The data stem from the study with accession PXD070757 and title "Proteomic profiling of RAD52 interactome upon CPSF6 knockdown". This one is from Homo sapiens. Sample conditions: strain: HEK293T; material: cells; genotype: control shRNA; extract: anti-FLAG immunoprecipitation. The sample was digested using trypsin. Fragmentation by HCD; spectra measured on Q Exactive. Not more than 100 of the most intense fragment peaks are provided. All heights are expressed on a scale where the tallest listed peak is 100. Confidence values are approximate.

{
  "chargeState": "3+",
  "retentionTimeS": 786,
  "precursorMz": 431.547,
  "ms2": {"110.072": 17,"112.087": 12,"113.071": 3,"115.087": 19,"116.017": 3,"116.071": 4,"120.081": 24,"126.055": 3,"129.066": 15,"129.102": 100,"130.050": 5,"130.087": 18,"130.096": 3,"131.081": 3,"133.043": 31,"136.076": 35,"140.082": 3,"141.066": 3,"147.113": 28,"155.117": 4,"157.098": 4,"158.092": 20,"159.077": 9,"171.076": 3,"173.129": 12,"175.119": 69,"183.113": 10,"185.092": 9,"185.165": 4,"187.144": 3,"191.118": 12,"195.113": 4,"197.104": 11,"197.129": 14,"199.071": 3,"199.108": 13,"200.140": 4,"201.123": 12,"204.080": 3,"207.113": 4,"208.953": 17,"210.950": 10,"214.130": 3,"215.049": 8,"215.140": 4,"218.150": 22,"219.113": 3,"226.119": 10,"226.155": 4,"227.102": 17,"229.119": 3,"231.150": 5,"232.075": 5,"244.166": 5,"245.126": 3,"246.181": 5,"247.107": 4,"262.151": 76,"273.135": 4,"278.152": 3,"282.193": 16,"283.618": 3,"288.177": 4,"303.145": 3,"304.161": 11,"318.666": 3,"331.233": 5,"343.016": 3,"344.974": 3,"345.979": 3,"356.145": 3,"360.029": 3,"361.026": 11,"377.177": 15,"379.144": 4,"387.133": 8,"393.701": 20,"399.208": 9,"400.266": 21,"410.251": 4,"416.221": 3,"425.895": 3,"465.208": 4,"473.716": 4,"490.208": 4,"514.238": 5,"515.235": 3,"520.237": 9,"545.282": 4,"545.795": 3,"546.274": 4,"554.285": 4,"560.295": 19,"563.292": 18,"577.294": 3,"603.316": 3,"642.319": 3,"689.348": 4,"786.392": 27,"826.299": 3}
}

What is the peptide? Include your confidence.
KFAC(+57.02)PEC(+57.02)PKR
Conf.: very high
Competing matches: n/a

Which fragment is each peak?
112.087 [imm. R-NH3]; 120.081 [imm. F]; 133.043 [imm. C(cam)]; 158.092 [y1-NH3]; 175.119 [y1]; 379.144 [int(FAC(+57.02))]; 387.133 [int(C(+57.02)PE)]; 393.701 [y6^2]; 400.266 [y3]; 465.208 [y7-NH3^2]; 473.716 [y7^2]; 490.208 [b4-NH3]; 560.295 [y4]; 689.348 [y5]; 786.392 [y6]

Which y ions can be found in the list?
y1, y3, y4, y5, y6 and y7.

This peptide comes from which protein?
Transcription factor Sp1 (SP1, P08047), residues 685 to 694.